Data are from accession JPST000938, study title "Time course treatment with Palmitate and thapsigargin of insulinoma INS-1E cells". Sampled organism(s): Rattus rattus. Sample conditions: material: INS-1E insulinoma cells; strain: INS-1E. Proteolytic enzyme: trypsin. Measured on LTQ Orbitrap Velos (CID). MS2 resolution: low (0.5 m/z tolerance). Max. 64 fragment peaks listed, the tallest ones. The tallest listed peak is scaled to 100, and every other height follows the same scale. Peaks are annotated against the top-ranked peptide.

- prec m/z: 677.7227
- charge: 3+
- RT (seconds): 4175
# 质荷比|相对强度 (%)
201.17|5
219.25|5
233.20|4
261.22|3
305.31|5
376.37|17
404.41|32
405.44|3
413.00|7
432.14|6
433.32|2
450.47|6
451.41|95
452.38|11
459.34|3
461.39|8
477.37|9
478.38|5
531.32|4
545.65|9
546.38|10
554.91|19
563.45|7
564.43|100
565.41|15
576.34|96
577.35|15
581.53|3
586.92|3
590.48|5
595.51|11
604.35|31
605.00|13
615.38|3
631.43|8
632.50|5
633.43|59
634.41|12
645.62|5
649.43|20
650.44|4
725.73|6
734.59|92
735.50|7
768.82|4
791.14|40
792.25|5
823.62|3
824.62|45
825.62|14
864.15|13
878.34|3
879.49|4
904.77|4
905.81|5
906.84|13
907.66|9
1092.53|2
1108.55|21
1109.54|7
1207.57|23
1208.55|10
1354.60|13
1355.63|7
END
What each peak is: nothing assigned
Best match: unidentified
Neutral mass: 2030.146 Da